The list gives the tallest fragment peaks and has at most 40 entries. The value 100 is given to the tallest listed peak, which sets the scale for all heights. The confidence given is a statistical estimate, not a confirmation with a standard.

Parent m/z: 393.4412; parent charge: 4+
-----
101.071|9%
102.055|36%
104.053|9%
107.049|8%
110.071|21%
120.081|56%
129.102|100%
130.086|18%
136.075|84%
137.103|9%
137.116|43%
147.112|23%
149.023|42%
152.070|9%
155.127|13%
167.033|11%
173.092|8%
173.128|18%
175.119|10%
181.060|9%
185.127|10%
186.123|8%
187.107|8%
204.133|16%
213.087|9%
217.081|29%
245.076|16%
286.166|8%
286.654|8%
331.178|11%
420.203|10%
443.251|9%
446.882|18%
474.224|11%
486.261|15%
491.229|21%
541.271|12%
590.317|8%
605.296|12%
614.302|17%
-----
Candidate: VDEEQMKYKSEGK - 90%
Molecular formula: C66H107N17O25S
Matched intensity: 48%
Backbone bonds with an ion: 5 of 12
Peaks accounted for:
- 129.102: y1-H2O
- 136.075: imm. Y
- 102.055: imm. E
- 147.112: y1
- 491.229: y12^3
- 130.086: y1-NH3
- 614.302: y10^2
- 204.133: y2
- 605.296: y10-H2O^2
- 541.271: y9-NH3^2
- 420.203: y4
- 101.071: imm. Q
- 104.053: imm. M
- 187.107: a2
- 186.123: y2-H2O

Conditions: In terms of species, the sample is from Homo sapiens. The proteins underwent trypsin digestion. MS/MS fragmentation: HCD.